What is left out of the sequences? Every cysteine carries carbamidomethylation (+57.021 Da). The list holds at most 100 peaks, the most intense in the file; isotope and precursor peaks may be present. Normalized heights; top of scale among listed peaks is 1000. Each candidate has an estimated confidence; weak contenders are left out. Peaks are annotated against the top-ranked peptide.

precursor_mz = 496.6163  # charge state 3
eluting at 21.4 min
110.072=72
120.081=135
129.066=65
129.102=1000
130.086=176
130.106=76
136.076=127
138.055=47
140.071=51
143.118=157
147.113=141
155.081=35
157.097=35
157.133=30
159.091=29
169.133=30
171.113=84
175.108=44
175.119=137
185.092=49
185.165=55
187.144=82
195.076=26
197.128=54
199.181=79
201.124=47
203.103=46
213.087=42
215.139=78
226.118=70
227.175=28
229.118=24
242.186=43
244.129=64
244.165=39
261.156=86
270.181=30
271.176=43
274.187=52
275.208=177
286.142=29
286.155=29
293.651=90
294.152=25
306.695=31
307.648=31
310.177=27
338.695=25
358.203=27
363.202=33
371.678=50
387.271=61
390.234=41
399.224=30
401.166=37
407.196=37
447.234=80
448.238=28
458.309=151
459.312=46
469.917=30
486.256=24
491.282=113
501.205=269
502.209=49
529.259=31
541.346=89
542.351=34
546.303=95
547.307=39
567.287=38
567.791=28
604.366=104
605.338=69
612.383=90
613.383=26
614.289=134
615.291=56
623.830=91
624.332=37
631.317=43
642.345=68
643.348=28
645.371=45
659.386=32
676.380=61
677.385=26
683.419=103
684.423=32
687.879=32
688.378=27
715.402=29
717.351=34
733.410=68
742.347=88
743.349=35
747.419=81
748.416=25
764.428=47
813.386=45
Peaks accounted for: 147.11 (y1+ +K) | 275.21 (y2+ +K) | 390.23 (y3+ +D) | 491.28 (y4+ +T) | 604.37 (y5+ +L) | 733.41 (y6+ +E) | 567.29 (y10++) | 623.83 (y11++ +L) | 687.88 (y12++ +K) | 242.19 (b2+ +IK) | 642.35 (b6+) | 129.10 (y1-H2O+) | 130.09 (y1-NH3+) | 715.40 (y6-H2O+) | 358.20 (y6-H2O++) | 169.13 (b3-H2O++) | 130.11 (y1-H2O+ isotope) | 567.79 (y10++ isotope) | 624.33 (y11++ isotope) | 643.35 (b6+ isotope) | 688.38 (y12++ isotope)
Interpretation: IKLGDDLELTDKK
Reliability: 99%
Modifications: none | Formula: C65H114N16O23 | Matched intensity: 34% | Bond coverage: 10 of 12 | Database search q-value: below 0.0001 | From protein: Aspartate--tRNA ligase (aspS, B6EGJ1) | Order not shown by the fragments: G4-D6
Likely also present: NRDDLQAAM(ox)AIVR (3+, m/z 496.92): 175.12 (y1+) | 274.19 (y2+) | 387.27 (y3+) | 458.31 (y4+) | 501.21 (b4+) | 614.29 (b5+) | 676.38 (y6+) | 742.35 (b6+) | 747.42 (y7+) | 813.39 (b7+)

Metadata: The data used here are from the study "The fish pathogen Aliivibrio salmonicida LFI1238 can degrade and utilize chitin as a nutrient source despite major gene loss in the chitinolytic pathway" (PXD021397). organism=Aliivibrio salmonicida LFI1238. Digestion protease: trypsin. MS/MS on Q Exactive, fragmentation by HCD.